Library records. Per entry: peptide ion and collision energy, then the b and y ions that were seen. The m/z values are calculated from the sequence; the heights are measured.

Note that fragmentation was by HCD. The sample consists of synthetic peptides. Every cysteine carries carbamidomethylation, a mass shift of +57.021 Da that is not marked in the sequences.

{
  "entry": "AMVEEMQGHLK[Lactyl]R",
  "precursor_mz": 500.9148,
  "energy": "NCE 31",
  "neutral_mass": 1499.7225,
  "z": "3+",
  "mz_array": [175.119, 203.085, 302.153, 313.193, 341.703, 375.235, 405.733, 431.196, 471.253, 488.319, 535.774, 560.238, 600.296, 625.378, 649.830, 682.399, 715.350, 810.458, 819.338, 941.499, 1070.541, 1199.584],
  "intensity_array": [0.44, 0.95, 0.07, 0.06, 0.10, 0.11, 0.13, 0.01, 0.28, 0.29, 0.34, 0.02, 0.81, 0.16, 1.00, 0.55, 0.10, 0.39, 0.01, 0.18, 0.15, 0.06],
  "ion": ["y1", "b2", "b3", "y4++", "y5++", "y2", "y6++", "b4", "y7++", "y3", "y8++", "b5", "y9++", "y4", "y10++", "y5", "y11++", "y6", "b7", "y7", "y8", "y9"]
}

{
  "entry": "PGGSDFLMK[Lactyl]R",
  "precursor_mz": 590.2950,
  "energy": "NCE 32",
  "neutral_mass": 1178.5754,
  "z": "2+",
  "mz_array": [155.081, 175.119, 212.103, 299.135, 375.235, 414.162, 441.231, 506.276, 513.258, 541.769, 561.230, 619.360, 674.314, 766.428, 881.455, 968.487, 1005.471, 1025.508, 1082.530],
  "intensity_array": [0.46, 0.44, 0.23, 0.37, 0.08, 0.29, 0.02, 0.22, 0.02, 0.04, 0.03, 0.31, 0.03, 0.56, 0.32, 0.24, 0.03, 0.32, 1.00],
  "ion": ["b2", "y1", "b3", "b4", "y2", "b5", "y6++", "y3", "y8++", "y9++", "b6", "y4", "b7", "y5", "y6", "y7", "b9", "y8", "y9"]
}

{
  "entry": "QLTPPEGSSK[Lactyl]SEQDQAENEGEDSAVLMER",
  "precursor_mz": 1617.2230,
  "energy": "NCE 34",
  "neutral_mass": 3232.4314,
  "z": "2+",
  "mz_array": [175.119, 242.150, 304.162, 343.198, 435.202, 548.286, 647.354, 805.424, 920.451, 1106.515, 1235.557, 1349.600, 1446.128, 1478.643, 1549.680, 1677.738],
  "intensity_array": [0.51, 0.19, 0.23, 0.20, 0.42, 0.69, 0.30, 1.00, 0.30, 0.42, 0.22, 0.43, 0.42, 0.26, 0.18, 0.24],
  "ion": ["y1", "b2", "y2", "b3", "y3", "y4", "y5", "y7", "y8", "y10", "y11", "y12", "y26++", "y13", "y14", "y15"]
}

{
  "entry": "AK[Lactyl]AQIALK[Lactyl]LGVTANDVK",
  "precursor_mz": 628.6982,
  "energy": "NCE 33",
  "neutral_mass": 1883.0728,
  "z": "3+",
  "mz_array": [147.113, 246.181, 272.160, 343.198, 471.256, 475.251, 484.792, 546.288, 584.340, 647.336, 655.377, 746.404, 768.461, 803.426, 916.510, 968.578, 1116.626, 1229.710],
  "intensity_array": [0.13, 0.12, 0.20, 0.13, 0.19, 0.11, 0.05, 0.17, 0.22, 0.31, 0.36, 0.16, 0.28, 1.00, 0.54, 0.11, 0.08, 0.03],
  "ion": ["y1", "y2", "b2", "b3", "b4", "y4", "b8++", "y5", "b5", "y6", "b6", "y7", "b7", "y8", "y9", "b8", "y10", "y11"]
}

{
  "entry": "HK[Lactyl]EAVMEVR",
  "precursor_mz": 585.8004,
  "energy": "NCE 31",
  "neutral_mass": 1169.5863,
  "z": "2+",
  "mz_array": [175.119, 274.187, 338.182, 403.230, 449.210, 467.225, 534.270, 538.262, 633.339, 637.330, 704.376, 833.419, 897.413, 996.482, 1033.535],
  "intensity_array": [1.00, 0.26, 0.30, 0.66, 0.07, 0.06, 0.21, 0.11, 0.06, 0.01, 0.09, 0.41, 0.10, 0.04, 0.18],
  "ion": ["y1", "y2", "b2", "y3", "b7++", "b3", "y4", "b4", "y5", "b5", "y6", "y7", "b7", "b8", "y8"]
}

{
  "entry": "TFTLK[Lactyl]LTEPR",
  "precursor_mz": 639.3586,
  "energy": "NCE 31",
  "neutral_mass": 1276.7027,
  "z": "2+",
  "mz_array": [175.119, 249.123, 272.172, 350.171, 401.214, 408.235, 439.255, 463.255, 464.777, 502.262, 503.776, 588.835, 615.346, 663.371, 776.455, 815.462, 877.503, 928.546, 1006.546, 1029.594, 1103.598, 1176.662],
  "intensity_array": [0.20, 0.54, 1.00, 0.32, 0.18, 0.13, 0.01, 0.04, 0.07, 0.52, 0.01, 0.01, 0.75, 0.03, 0.01, 0.88, 0.01, 0.35, 0.01, 0.68, 0.01, 0.01],
  "ion": ["y1", "b2", "y2", "b3", "y3", "y6++", "b7++", "b4", "y7++", "y4", "b8++", "y9++", "y5", "b5", "b6", "y6", "b7", "y7", "b8", "y8", "b9", "y9"]
}

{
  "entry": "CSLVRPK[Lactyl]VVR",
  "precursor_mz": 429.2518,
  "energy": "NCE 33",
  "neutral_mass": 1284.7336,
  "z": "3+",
  "mz_array": [175.119, 274.187, 335.716, 373.256, 413.767, 463.301, 519.843, 563.359, 573.372, 670.425, 925.594],
  "intensity_array": [0.35, 0.05, 0.16, 0.07, 0.36, 0.93, 0.81, 1.00, 0.04, 0.52, 0.01],
  "ion": ["y1", "y2", "y5++", "y3", "y6++", "y7++", "y8++", "y9++", "y4", "y5", "y7"]
}

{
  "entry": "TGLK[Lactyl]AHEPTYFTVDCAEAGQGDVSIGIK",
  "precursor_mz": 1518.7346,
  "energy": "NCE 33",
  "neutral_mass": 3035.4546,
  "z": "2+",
  "mz_array": [147.113, 317.218, 430.302, 517.334, 616.403, 680.373, 809.415, 973.531, 1173.611, 1317.647],
  "intensity_array": [0.18, 0.37, 0.18, 0.46, 0.32, 0.40, 1.00, 0.17, 0.29, 0.18],
  "ion": ["y1", "y3", "y4", "y5", "y6", "b6", "b7", "y10", "y12", "b11"]
}

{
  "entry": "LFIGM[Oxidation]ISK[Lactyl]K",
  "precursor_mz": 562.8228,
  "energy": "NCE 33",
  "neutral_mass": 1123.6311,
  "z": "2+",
  "mz_array": [147.113, 261.160, 347.229, 434.261, 547.345, 751.402, 864.486, 1011.554],
  "intensity_array": [0.69, 1.00, 0.30, 0.27, 0.15, 0.72, 0.48, 0.61],
  "ion": ["y1", "b2", "y2", "y3", "y4", "y6", "y7", "y8"]
}

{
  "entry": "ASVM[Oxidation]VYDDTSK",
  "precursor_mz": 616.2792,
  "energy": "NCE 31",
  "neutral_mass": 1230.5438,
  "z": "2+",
  "mz_array": [147.113, 159.076, 234.145, 258.145, 335.193, 405.180, 414.193, 450.219, 487.710, 504.249, 537.245, 565.246, 728.310, 827.378, 974.414, 1073.482],
  "intensity_array": [0.23, 0.25, 0.25, 0.24, 0.26, 0.23, 0.01, 0.24, 0.16, 0.04, 0.13, 0.28, 1.00, 0.84, 0.56, 0.05],
  "ion": ["y1", "b2", "y2", "b3", "y3", "b4", "y7++", "y4", "y8++", "b5", "y9++", "y5", "y6", "y7", "y8", "y9"]
}

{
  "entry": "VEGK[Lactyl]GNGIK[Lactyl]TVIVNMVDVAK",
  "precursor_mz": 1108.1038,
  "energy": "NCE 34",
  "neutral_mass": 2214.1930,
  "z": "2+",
  "mz_array": [147.113, 218.150, 229.118, 286.140, 317.218, 432.245, 486.256, 531.314, 657.320, 662.354, 714.342, 776.397, 875.466, 988.550, 1087.618, 1188.666, 1388.782, 1439.810, 1501.866, 1558.887, 1729.952],
  "intensity_array": [0.47, 0.42, 0.49, 0.18, 0.30, 0.58, 0.11, 0.32, 0.14, 0.41, 0.16, 0.72, 0.86, 0.76, 0.51, 0.92, 1.00, 0.09, 0.16, 0.35, 0.22],
  "ion": ["y1", "y2", "b2", "b3", "y3", "y4", "b4", "y5", "b6", "y6", "b7", "y7", "y8", "y9", "y10", "y11", "y12", "b13", "y13", "y14", "y16"]
}

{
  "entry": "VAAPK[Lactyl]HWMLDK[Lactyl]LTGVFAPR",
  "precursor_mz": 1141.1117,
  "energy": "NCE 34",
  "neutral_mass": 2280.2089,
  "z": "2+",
  "mz_array": [171.113, 175.119, 242.150, 272.172, 339.203, 343.209, 490.277, 539.319, 589.346, 646.367, 676.378, 747.415, 860.499, 862.457, 871.956, 972.014, 993.497, 1020.540, 1056.059, 1060.615, 1106.582, 1175.642, 1221.609, 1288.726, 1419.766, 1605.846, 1742.905, 1943.021],
  "intensity_array": [0.20, 0.17, 0.14, 0.24, 0.03, 0.18, 0.20, 0.07, 0.05, 0.18, 0.26, 0.27, 0.20, 0.17, 0.29, 0.05, 0.10, 0.27, 0.09, 0.75, 0.06, 0.45, 0.09, 0.55, 0.91, 1.00, 0.31, 0.06],
  "ion": ["b2", "y1", "b3", "y2", "b4", "y3", "y4", "b5", "y5", "y6", "b6", "y7", "y8", "b7", "y14++", "y15++", "b8", "y16++", "y17++", "y9", "b9", "y10", "b10", "y11", "y12", "y13", "y14", "y15"]
}

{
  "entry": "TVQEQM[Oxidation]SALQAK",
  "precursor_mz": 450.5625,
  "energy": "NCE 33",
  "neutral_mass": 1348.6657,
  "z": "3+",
  "mz_array": [147.113, 201.123, 218.150, 230.150, 309.184, 329.182, 346.208, 382.702, 459.293, 530.330, 617.362],
  "intensity_array": [0.78, 0.25, 0.72, 0.14, 0.02, 0.49, 0.28, 0.02, 0.54, 0.11, 1.00],
  "ion": ["y1", "b2", "y2", "y4++", "y6++", "b3", "y3", "y7++", "y4", "y5", "y6"]
}